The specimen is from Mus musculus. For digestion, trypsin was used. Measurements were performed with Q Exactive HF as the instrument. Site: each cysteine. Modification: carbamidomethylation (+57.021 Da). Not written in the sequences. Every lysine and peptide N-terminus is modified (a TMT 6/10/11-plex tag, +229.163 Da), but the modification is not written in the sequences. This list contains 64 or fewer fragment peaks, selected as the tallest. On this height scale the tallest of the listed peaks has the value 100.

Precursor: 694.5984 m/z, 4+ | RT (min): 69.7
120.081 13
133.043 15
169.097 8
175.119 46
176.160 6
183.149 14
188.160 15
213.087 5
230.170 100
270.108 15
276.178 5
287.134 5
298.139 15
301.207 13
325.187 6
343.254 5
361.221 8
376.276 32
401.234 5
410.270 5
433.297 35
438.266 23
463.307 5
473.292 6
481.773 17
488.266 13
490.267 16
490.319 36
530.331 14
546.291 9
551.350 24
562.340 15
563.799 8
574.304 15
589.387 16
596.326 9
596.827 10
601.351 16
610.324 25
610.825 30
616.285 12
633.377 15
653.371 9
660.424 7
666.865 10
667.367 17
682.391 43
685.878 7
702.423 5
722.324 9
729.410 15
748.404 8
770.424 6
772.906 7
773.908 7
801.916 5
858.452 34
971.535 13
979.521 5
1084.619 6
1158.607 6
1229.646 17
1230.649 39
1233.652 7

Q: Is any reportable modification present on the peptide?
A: No.

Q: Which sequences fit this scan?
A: AHIMPAEFSSCPLNSDEAVNK - secure, 99%

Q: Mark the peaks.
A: 120.08 (imm(F)); 133.04 (imm(C(cam))); 230.17 (whole tag); 276.18 (b_3++); 298.14 (int(PAE)); 301.21 (b_1); 325.19 (int(PLN)); 376.28 (y_1); 410.27 (a_2); 438.27 (b_2); 473.29 (y_2-NH3); 490.27 (b_7++); 490.32 (y_2); 551.35 (b_3); 563.80 (b_8++); 589.39 (y_3); 660.42 (y_4); 682.39 (b_4); 979.52 (b_7)

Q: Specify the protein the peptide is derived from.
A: Ester hydrolase C11orf54 homolog (Q91V76), residues 216 to 236 (not unique: other genes encoding it, 1).